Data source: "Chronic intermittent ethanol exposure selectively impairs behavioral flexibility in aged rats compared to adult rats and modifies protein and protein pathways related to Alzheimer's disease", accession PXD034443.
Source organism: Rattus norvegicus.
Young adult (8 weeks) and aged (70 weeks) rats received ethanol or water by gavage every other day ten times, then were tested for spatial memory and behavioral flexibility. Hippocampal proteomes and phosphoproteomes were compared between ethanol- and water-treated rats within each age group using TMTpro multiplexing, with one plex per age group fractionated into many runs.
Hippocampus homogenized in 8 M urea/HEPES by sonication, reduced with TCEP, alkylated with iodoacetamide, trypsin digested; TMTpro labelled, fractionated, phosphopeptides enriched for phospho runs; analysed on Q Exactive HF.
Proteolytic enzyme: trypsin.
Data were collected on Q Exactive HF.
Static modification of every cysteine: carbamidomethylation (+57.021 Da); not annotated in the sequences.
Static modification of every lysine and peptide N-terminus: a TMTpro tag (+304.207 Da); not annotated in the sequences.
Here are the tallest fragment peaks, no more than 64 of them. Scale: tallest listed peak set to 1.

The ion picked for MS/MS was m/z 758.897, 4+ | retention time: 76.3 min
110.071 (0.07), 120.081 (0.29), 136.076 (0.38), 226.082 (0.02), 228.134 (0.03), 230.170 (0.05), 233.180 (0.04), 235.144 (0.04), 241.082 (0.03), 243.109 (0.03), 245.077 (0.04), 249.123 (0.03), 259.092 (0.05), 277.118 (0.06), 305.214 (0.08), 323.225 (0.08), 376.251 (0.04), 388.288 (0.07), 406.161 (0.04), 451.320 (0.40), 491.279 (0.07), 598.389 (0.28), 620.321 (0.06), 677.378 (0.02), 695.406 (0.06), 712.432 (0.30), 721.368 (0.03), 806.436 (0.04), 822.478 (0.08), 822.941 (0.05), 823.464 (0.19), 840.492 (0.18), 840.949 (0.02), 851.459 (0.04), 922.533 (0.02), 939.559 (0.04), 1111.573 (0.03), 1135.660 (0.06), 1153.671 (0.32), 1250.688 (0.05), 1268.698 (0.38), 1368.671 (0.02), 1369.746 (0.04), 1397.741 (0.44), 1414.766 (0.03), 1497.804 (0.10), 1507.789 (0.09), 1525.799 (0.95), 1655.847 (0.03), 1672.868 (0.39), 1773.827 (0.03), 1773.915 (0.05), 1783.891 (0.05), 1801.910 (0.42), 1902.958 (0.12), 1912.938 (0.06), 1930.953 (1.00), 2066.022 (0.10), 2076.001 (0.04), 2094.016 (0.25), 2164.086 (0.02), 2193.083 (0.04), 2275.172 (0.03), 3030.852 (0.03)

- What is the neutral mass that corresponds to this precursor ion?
  3031.559 Da, from (m/z − 1.00728) × 4.

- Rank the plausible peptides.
  ADETKDEQFEEYVQNFK [99%]

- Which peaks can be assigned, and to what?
  120.081: immonium F, 136.076: immonium Y, 228.134: int. VQ, 241.082: int. EE-18, 243.109: int. QN, 245.077: int. DE, 249.123: int. FE-28, 259.092: int. EE, 277.118: int. FE, 305.214: whole tag, 376.251: b1, 406.161: int. FEE, 451.320: y1, 491.279: b2, 598.389: y2, 620.321: b3, 677.378: int. KDE, 695.406: y3-17, 712.432: y3, 721.368: b4, 822.478: y4-18, 823.464: y4-17, 840.492: y4, 922.533: y5-17, 939.559: y5, 1135.660: b5-18, 1153.671: b5, 1250.688: b6-18, 1268.698: b6, 1369.746: a7, 1397.741: b7, 1497.804: a8, 1507.789: y9, 1525.799: b8, 1655.847: b9-17, 1672.868: b9, 1773.915: a10, 1783.891: b10-18, 1801.910: b10, 1902.958: a11, 1912.938: b11-18, 1930.953: b11, 2066.022: a12, 2076.001: b12-18, 2094.016: b12, 2193.083: b13

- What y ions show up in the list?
  y1, y2, y3, y4, y5 and y9.